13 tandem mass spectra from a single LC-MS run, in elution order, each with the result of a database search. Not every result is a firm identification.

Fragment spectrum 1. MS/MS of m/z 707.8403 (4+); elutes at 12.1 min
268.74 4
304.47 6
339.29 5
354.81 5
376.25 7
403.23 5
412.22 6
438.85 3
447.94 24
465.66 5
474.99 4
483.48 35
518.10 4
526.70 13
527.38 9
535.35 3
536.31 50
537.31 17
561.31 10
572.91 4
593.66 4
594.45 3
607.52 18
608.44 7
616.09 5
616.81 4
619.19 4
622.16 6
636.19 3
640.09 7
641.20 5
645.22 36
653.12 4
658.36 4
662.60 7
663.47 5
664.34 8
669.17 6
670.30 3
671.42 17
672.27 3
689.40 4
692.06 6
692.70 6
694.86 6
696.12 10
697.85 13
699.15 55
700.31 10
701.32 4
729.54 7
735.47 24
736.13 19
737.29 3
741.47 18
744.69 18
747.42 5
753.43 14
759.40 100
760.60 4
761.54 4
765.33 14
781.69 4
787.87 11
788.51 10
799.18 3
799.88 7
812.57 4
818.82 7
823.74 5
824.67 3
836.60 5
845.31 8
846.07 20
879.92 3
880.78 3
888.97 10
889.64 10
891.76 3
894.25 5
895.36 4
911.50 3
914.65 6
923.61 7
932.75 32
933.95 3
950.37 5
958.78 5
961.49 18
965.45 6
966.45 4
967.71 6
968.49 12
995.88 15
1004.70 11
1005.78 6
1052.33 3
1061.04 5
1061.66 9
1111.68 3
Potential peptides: {"[TMT6plex]-GGSYTQAASSDSAQGSDVSLTAC[Carbamidomethyl]K[TMT6plex] and a sodium ion in place of a proton (+21.982 Da), position not fixed by the fragments": "90%"}
Peak identities:
- 376.25: y(1)
- 536.31: y(2)
- 607.52: y(3)
- 645.22: y(10)^2+
- 744.69: y(12)^2+
- 787.87: y(13)^2+
- 845.31: y(14)^2+
- 888.97: y(15)^2+
- 932.75: y(16)^2+
- 965.45: b(8)
- 483.48: b(8)^2+
- 671.42: b(12)^2+
- 1004.70: b(19)^2+
- 735.47: y(12)-18^2+
- 697.85: b(13)-18^2+
- 537.31: y(2) M+1
- 608.44: y(3) M+1
- 966.45: b(8) M+1

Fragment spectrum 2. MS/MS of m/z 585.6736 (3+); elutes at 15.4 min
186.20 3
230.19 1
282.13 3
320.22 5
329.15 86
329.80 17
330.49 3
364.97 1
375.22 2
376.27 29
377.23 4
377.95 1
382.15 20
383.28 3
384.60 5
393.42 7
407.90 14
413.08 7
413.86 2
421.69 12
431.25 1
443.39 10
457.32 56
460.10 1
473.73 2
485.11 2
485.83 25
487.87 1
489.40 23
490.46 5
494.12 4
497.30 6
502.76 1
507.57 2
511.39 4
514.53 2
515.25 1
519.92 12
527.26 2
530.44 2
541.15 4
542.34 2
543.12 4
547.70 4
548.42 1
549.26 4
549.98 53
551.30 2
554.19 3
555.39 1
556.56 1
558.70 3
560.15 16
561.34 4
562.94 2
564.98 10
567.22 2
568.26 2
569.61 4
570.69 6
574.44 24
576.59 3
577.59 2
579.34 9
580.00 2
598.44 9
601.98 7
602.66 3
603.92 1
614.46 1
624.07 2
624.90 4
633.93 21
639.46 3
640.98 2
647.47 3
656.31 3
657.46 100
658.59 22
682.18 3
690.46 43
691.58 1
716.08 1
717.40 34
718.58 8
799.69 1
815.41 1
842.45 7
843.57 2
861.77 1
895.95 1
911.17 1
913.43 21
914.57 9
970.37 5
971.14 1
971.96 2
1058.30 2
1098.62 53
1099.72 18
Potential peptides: {"[TMT6plex]-GESVDPVGQPALK[TMT6plex]": "99%"}
Precursor error: +0.6 ppm
Peak identities:
- 376.27: y(1)
- 489.40: y(2)
- 657.46: y(4)
- 329.15: y(4)^2+
- 842.45: y(6)
- 421.69: y(6)^2+
- 519.92: y(8)^2+
- 717.40: b(5)
- 407.90: b(6)^2+
- 913.43: b(7)
- 457.32: b(7)^2+
- 485.83: b(8)^2+
- 1098.62: b(9)
- 549.98: b(9)^2+
- 598.44: b(10)^2+
- 633.93: b(11)^2+
- 690.46: b(12)^2+
- 639.46: y(4)-18
- 574.44: a(4)
- 377.23: y(1) M+1
- 490.46: y(2) M+1
- 658.59: y(4) M+1
- 718.58: b(5) M+1
- 843.57: y(6) M+1
- 914.57: b(7) M+1
- 1099.72: b(9) M+1

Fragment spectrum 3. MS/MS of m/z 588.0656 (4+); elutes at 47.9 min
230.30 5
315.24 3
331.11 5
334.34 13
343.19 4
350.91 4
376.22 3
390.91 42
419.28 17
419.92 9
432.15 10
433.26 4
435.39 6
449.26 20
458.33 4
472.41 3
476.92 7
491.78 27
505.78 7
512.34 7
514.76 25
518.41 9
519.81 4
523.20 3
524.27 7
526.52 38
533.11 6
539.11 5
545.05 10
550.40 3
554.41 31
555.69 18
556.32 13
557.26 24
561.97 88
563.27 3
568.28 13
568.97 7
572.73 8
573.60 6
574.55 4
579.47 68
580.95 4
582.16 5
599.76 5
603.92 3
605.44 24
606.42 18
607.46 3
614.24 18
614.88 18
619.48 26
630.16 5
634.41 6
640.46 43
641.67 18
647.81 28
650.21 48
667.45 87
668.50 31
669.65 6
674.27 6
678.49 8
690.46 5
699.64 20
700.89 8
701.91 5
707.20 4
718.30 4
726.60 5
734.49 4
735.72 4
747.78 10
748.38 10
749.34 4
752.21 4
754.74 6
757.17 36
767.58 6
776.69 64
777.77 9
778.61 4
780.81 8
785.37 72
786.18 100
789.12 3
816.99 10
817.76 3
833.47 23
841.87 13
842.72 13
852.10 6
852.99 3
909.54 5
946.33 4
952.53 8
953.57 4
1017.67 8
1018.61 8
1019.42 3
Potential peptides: {"[TMT6plex]-PGGLLLGDVAPNFEANTTVGR and a sodium ion in place of a proton (+21.982 Da), position not fixed by the fragments": "90%"}
Peak identities:
- 331.11: y(3)
- 432.15: y(4)
- 718.30: y(7)
- 614.24: y(11)^2+
- 650.21: y(12)^2+
- 699.64: y(13)^2+
- 757.17: y(14)^2+
- 785.37: y(15)^2+
- 841.87: y(16)^2+
- 554.41: b(4)
- 390.91: b(6)^2+
- 952.53: b(8)
- 561.97: b(10)^2+
- 605.44: y(11)-18^2+
- 667.45: b(5) or b(12)^2+
- 433.26: y(4) M+1
- 953.57: b(8) M+1

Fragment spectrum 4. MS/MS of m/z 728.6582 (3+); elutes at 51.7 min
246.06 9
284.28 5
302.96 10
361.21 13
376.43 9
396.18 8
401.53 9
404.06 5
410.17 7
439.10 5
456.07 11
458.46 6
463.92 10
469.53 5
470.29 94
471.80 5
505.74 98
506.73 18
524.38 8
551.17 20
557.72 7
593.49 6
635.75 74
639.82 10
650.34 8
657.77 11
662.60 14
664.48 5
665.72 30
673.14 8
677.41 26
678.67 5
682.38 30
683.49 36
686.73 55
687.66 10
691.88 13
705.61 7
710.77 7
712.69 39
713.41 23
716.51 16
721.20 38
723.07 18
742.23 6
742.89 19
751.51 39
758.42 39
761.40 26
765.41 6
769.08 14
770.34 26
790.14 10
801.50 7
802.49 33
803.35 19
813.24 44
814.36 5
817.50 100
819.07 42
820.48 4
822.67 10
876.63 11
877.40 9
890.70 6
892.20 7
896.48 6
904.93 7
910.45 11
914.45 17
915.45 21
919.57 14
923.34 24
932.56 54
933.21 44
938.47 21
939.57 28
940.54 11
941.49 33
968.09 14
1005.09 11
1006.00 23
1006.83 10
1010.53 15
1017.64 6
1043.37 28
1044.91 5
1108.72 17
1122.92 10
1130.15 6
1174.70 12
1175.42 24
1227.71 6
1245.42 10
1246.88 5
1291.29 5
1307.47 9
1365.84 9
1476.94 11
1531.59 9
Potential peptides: {"[TMT6plex]-PSQMEHAMETMMFTFH": "99%"}
Precursor error: +0.8 ppm
Peak identities:
- 302.96: y(2)
- 404.06: y(3)
- 551.17: y(4)
- 682.38: y(5)
- 813.24: y(6)
- 914.45: y(7)
- 1043.37: y(8)
- 1174.70: y(9)
- 1245.42: y(10)
- 691.88: y(11)^2+
- 802.49: b(5)
- 939.57: b(6)
- 470.29: b(6)^2+
- 1010.53: b(7)
- 505.74: b(7)^2+
- 635.75: b(9)^2+
- 686.73: b(10)^2+
- 817.50: b(12)^2+
- 941.49: b(14)^2+
- 664.48: y(5)-18
- 896.48: y(7)-18
- 524.38: b(3)-18
- 677.41: b(10)-18^2+
- 742.89: b(11)-18^2+
- 932.56: b(14)-18^2+
- 1006.00: b(15)-18^2+
- 723.07: prec-18^3+
- 803.35: b(5) M+1
- 814.36: y(6) M+1
- 940.54: b(6) M+1

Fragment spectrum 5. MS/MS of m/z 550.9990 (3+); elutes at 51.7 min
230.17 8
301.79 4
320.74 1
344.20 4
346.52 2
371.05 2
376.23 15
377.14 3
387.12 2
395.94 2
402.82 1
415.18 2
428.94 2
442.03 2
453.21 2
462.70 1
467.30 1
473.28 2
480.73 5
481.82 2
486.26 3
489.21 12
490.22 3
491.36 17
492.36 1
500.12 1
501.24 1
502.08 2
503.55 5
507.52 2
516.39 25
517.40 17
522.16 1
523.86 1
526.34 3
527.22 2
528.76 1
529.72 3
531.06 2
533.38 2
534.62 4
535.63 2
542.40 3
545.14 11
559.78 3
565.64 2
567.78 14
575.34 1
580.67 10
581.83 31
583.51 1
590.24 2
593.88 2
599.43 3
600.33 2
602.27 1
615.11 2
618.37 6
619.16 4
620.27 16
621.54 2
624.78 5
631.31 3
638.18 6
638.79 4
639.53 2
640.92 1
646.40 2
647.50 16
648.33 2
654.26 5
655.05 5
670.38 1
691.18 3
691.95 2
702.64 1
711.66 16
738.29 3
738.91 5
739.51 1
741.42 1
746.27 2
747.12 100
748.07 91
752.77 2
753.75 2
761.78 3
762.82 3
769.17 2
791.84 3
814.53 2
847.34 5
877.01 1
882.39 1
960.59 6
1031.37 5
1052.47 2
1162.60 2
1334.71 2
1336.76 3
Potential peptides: {"[TMT6plex]-NAAIAVLEELK[TMT6plex] plus a sodium ion in place of a proton (+21.982 Da), site not determined": "90%"}
Peak identities:
- 376.23: y(1)
- 489.21: y(2)
- 618.37: y(3)
- 491.36: y(6)^2+
- 654.26: y(10)^2+
- 344.20: b(1)
- 415.18: b(2)
- 486.26: b(3)
- 599.43: b(4)
- 581.83: b(9)^2+
- 545.14: prec-18^3+
- 377.14: y(1) M+1
- 490.22: y(2) M+1

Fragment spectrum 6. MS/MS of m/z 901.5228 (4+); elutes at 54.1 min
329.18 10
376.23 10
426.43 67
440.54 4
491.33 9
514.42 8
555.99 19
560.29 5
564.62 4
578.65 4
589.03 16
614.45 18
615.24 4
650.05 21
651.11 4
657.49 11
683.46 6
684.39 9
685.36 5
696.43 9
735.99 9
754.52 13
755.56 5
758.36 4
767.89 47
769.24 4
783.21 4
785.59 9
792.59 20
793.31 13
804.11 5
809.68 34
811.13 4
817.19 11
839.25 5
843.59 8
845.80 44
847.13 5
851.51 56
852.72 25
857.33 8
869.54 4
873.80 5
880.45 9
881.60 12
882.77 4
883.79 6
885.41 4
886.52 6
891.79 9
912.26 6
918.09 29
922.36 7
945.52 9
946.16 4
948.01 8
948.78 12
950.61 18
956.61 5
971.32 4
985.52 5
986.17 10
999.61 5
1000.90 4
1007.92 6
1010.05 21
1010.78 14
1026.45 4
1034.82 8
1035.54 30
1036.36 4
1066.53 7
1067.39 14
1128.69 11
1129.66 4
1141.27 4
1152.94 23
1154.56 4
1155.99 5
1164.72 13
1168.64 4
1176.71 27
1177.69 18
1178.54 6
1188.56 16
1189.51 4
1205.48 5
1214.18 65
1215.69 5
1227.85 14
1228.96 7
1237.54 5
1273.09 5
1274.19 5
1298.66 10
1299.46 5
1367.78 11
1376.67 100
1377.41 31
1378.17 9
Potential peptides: {"[TMT6plex]-LQAAATLTEVAN[Deamidated]GIESLGVK[TMT6plex]PDLPPPPSK[TMT6plex] selected as M+1": "90%"}
Peak identities:
- 376.23: y(1)
- 560.29: y(3)
- 657.49: y(4)
- 329.18: y(4)^2+
- 754.52: y(5)
- 851.51: y(6)
- 426.43: y(6)^2+
- 1176.71: y(9)
- 589.03: y(9)^2+
- 767.89: y(10)^2+
- 817.19: y(11)^2+
- 845.80: y(12)^2+
- 945.52: y(14)^2+
- 1010.05: y(15)^2+
- 1152.94: y(18)^2+
- 1188.56: y(19)^2+
- 684.39: b(5)
- 785.59: b(6)
- 999.61: b(8)
- 1128.69: b(9)
- 1227.85: b(10)
- 1298.66: b(11)
- 857.33: b(15)^2+
- 985.52: b(18)^2+
- 1035.54: b(19)^2+
- 1214.18: b(20)^2+
- 1376.67: b(23)^2+
- 881.60: b(7)-17
- 891.79: b(16)-18^2+
- 948.01: b(17)-18^2+
- 514.42: a(3)
- 792.59: b(14)^2+ or y(19)^3+
- 685.36: b(5) M+1
- 755.56: y(5) M+1
- 882.77: b(7)-17 M+1
- 1129.66: b(9) M+1
- 1177.69: y(9) M+1
- 1228.96: b(10) M+1

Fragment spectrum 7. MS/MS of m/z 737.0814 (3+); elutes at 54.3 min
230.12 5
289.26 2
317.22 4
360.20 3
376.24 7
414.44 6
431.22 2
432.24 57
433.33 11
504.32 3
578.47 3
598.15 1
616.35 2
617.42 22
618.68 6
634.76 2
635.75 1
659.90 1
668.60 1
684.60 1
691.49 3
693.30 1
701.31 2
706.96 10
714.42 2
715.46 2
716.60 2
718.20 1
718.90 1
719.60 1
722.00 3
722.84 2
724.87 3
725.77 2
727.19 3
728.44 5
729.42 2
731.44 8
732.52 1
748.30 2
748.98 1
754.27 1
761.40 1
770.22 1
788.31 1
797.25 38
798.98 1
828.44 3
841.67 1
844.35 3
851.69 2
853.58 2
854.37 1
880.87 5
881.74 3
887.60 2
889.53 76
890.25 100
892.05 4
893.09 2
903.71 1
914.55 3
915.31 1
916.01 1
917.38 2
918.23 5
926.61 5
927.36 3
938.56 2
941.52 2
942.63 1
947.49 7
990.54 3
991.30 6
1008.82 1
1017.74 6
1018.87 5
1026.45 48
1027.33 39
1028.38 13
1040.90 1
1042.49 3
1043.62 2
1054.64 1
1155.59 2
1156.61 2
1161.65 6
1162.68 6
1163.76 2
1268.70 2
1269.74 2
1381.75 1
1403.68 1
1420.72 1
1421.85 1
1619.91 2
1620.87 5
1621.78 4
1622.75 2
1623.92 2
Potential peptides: {"[TMT6plex]-SDPSIVLLLQC[Carbamidomethyl]DIQK[TMT6plex] and a sodium ion in place of a proton (+21.982 Da), position not fixed by the fragments": "90%"}
Peak identities:
- 376.24: y(1)
- 504.32: y(2)
- 617.42: y(3)
- 914.55: y(5)
- 1042.49: y(6)
- 1155.59: y(7)
- 578.47: y(7)^2+
- 691.49: y(9)^2+
- 889.53: y(13)^2+
- 317.22: b(1)
- 432.24: b(2)
- 828.44: b(6)
- 728.44: b(11)^2+
- 797.25: b(12)^2+ or y(11)^2+
- 731.44: prec-18^3+
- 433.33: b(2) M+1
- 1043.62: y(6) M+1
- 1156.61: y(7) M+1

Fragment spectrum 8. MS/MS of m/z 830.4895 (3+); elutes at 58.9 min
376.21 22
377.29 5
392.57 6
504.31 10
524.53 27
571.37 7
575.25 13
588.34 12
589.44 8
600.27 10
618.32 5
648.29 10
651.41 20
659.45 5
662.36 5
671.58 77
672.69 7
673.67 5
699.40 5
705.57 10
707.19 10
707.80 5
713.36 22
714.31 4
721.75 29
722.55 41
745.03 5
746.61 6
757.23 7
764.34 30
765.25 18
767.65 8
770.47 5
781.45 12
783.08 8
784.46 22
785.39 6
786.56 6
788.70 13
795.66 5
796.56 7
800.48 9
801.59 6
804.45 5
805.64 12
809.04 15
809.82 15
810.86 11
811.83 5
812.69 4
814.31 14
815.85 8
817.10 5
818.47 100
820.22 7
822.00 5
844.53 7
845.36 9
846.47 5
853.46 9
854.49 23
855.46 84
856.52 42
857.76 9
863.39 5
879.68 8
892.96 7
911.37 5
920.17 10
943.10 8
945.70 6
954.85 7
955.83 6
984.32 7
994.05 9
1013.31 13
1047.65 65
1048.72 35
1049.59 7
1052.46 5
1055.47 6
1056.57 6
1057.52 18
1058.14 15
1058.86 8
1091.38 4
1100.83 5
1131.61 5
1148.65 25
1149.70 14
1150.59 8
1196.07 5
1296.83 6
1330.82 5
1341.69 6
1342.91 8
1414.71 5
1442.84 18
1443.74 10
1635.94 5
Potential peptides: {"[TMT6plex]-SAVIIAAPQNFTPSVIFQK[TMT6plex]": "99%"}
Precursor error: +0.3 ppm
Peak identities:
- 376.21: y(1)
- 504.31: y(2)
- 651.41: y(3)
- 764.34: y(4)
- 1047.65: y(7)
- 524.53: y(7)^2+
- 1148.65: y(8)
- 648.29: y(9)^2+
- 705.57: y(10)^2+
- 853.46: y(13)^2+
- 945.70: y(15)^2+
- 600.27: b(4)
- 713.36: b(5)
- 784.46: b(6)
- 855.46: b(7)
- 1341.69: b(11)
- 671.58: b(11)^2+
- 1442.84: b(12)
- 721.75: b(12)^2+
- 770.47: b(13)^2+
- 814.31: b(14)^2+
- 920.17: b(16)^2+
- 1057.52: b(18)^2+
- 1131.61: y(8)-17
- 809.04: y(12)-18^2+
- 854.49: b(15)-18^2+
- 377.29: y(1) M+1
- 714.31: b(5) M+1
- 765.25: y(4) M+1
- 785.39: b(6) M+1
- 856.52: b(7) M+1
- 1048.72: y(7) M+1
- 1149.70: y(8) M+1
- 1443.74: b(12) M+1

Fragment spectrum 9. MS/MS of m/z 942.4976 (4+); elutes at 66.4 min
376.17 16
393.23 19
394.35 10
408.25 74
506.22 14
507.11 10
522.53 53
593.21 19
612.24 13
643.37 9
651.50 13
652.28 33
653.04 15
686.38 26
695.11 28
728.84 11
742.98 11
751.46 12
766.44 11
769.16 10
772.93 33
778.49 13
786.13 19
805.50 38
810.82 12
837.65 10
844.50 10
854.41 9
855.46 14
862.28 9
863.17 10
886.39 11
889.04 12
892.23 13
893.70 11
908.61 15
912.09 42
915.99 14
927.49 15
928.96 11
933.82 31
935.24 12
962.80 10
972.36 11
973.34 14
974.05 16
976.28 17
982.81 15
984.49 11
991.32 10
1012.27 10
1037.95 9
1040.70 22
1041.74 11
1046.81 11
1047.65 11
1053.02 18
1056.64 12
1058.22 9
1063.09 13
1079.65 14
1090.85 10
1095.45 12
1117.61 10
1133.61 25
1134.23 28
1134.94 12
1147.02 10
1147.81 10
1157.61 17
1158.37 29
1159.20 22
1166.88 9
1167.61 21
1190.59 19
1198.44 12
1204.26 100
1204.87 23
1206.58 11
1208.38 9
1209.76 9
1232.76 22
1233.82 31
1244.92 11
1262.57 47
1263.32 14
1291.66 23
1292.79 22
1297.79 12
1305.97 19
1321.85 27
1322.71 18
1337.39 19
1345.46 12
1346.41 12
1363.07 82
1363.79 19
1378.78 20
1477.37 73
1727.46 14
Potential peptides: {"[TMT6plex]-K[TMT6plex]LDLDNSGSLSVEEFMSLPELQQNPLVQR with a sodium ion in place of a proton (+21.982 Da) (unlocalised)": "90%"}
Peak identities:
- 612.24: y(5)
- 854.41: y(7)
- 1095.45: y(9)
- 1321.85: y(11)
- 1040.70: y(17)^2+
- 1133.61: y(19)^2+
- 1233.82: y(21)^2+
- 1262.57: y(22)^2+
- 1305.97: y(23)^2+
- 1363.07: y(24)^2+
- 408.25: b(3)^2+
- 522.53: b(5)^2+
- 1157.61: b(6)
- 1244.92: b(7)
- 651.50: b(8)^2+
- 695.11: b(9)^2+
- 751.46: b(10)^2+
- 844.50: b(12)^2+
- 984.49: b(14)^2+
- 1058.22: b(15)^2+
- 1322.71: y(11) M+1

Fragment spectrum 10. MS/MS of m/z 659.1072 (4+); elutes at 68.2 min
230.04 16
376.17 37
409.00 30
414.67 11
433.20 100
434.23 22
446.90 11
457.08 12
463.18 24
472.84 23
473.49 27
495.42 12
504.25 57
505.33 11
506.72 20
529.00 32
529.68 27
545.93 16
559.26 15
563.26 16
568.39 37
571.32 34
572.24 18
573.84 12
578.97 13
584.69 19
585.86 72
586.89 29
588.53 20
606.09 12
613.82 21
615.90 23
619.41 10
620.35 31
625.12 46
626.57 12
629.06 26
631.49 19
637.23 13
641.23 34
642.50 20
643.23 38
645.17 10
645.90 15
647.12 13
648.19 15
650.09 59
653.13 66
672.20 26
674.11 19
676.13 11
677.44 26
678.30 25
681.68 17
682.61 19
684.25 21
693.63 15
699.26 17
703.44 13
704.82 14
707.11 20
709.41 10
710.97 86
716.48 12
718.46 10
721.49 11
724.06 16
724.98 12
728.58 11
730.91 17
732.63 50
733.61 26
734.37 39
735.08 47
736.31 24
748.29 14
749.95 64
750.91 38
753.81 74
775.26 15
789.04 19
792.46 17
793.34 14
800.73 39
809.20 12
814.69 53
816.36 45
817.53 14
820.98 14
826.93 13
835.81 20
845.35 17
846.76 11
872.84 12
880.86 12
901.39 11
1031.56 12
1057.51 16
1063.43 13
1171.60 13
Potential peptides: {"[TMT6plex]-MIGQIDGLISQLEMDQQAGK[TMT6plex]": "90%"}
Precursor error: +1.0 ppm
Peak identities:
- 376.17: y(1)
- 433.20: y(2)
- 504.25: y(3)
- 568.39: y(8)^2+
- 732.63: y(11)^2+
- 789.04: y(12)^2+
- 845.35: y(13)^2+
- 1057.51: b(8)
- 693.63: b(11)^2+
- 749.95: b(12)^2+
- 814.69: b(13)^2+
- 620.35: b(10)-18^2+
- 434.23: y(2) M+1
- 505.33: y(3) M+1

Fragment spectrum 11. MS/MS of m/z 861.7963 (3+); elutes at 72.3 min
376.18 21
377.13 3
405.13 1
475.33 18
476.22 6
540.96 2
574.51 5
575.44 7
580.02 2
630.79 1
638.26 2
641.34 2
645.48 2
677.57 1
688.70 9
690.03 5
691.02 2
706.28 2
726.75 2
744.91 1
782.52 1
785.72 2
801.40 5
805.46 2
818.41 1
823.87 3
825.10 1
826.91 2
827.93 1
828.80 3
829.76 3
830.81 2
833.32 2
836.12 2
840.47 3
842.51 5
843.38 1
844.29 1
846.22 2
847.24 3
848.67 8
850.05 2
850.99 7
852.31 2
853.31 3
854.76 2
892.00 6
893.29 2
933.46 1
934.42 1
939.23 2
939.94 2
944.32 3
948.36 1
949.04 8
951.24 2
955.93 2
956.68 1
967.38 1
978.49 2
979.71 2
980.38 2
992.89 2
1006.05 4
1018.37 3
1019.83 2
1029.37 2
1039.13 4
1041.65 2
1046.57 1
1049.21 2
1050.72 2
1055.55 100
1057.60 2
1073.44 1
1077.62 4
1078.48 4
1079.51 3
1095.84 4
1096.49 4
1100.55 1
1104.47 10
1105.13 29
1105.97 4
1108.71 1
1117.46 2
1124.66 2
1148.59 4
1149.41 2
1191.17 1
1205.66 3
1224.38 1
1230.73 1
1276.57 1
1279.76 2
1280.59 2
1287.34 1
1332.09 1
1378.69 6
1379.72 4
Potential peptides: {"[TMT6plex]-YMNSGPVVAMVW[Dioxidation]EGLNVVK[TMT6plex]": "75%"}
Peak identities:
- 376.18: y(1)
- 475.33: y(2)
- 574.51: y(3)
- 688.70: y(4)
- 801.40: y(5)
- 1205.66: y(8)
- 638.26: b(3)
- 978.49: b(7)
- 1077.62: b(8)
- 1148.59: b(9)
- 1378.69: b(11)
- 690.03: b(11)^2+
- 892.00: b(14)^2+
- 1104.47: b(18)^2+
- 377.13: y(1) M+1
- 476.22: y(2) M+1
- 1149.41: b(9) M+1
- 1379.72: b(11) M+1

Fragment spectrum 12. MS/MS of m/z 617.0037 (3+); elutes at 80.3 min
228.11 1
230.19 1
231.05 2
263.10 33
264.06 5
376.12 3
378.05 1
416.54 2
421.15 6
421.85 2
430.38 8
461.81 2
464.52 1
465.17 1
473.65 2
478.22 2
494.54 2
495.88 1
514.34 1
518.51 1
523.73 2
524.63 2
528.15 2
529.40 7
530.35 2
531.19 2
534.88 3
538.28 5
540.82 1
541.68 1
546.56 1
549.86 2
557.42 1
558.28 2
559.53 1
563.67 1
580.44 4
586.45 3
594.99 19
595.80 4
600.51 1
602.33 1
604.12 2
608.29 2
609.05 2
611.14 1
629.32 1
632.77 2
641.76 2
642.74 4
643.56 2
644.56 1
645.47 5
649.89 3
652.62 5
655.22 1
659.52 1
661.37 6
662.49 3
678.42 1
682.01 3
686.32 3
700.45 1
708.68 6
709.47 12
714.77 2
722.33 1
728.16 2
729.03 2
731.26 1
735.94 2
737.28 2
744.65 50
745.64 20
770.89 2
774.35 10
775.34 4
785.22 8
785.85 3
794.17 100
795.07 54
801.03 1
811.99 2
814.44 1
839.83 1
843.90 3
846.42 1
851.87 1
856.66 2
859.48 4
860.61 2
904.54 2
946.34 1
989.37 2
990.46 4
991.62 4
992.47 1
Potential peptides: {"[TMT6plex]-WTQTLSELDLAVPF": "90%"}
Precursor error: +1.1 ppm
Peak identities:
- 263.10: y(2)
- 661.37: y(6)
- 774.35: y(7)
- 990.46: y(9)
- 645.47: b(3)
- 859.48: b(5)
- 538.28: b(7)^2+
- 594.99: b(8)^2+
- 744.65: b(11)^2+
- 794.17: b(12)^2+
- 662.49: y(6) M+1
- 775.34: y(7) M+1
- 860.61: b(5) M+1

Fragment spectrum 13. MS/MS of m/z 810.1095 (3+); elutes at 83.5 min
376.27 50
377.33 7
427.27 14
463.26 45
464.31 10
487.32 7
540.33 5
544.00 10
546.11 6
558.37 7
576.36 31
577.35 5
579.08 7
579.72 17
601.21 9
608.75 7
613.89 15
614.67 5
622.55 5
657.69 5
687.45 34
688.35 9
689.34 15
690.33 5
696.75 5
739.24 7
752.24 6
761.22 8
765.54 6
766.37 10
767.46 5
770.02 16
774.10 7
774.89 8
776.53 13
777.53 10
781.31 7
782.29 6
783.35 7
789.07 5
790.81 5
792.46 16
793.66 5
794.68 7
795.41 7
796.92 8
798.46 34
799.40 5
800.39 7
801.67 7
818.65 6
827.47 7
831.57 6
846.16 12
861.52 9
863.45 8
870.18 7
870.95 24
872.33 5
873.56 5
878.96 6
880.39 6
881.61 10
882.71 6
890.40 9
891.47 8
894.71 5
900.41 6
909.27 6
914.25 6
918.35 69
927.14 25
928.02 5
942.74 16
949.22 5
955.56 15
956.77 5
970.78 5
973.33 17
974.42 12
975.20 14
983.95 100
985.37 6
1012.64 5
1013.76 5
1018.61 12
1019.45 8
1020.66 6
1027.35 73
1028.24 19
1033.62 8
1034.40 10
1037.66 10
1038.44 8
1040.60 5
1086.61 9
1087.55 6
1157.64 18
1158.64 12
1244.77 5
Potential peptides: {"[TMT6plex]-N[Deamidated]NAASEGVLASFFNSLLSK[TMT6plex]": "55%", "[TMT6plex]-NN[Deamidated]AASEGVLASFFNSLLSK[TMT6plex]": "45%"}
The fragments leave the site open.
Peak identities (top candidate):
- 376.27: y(1)
- 463.26: y(2)
- 576.36: y(3)
- 689.34: y(4)
- 776.53: y(5)
- 890.40: y(6)
- 1037.66: y(7)
- 601.21: b(4)
- 973.33: b(8)
- 1086.61: b(9)
- 544.00: b(9)^2+
- 1157.64: b(10)
- 579.72: b(10)^2+
- 770.02: b(13)^2+
- 927.14: b(16)^2+
- 983.95: b(17)^2+
- 1027.35: b(18)^2+
- 558.37: y(3)-18
- 613.89: b(11)-18^2+
- 687.45: b(12)-18^2+
- 861.52: b(15)-18^2+
- 377.33: y(1) M+1
- 464.31: y(2) M+1
- 577.35: y(3) M+1
- 690.33: y(4) M+1
- 974.42: b(8) M+1
- 1087.55: b(9) M+1
- 1158.64: b(10) M+1

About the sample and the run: The sample was sourced from Homo sapiens. Sample details: material: cell line lysate. The digestion used trypsin. Instrument: Orbitrap Fusion (fragmentation by CID). Low-resolution MS/MS; allow 0.5 m/z on fragment masses.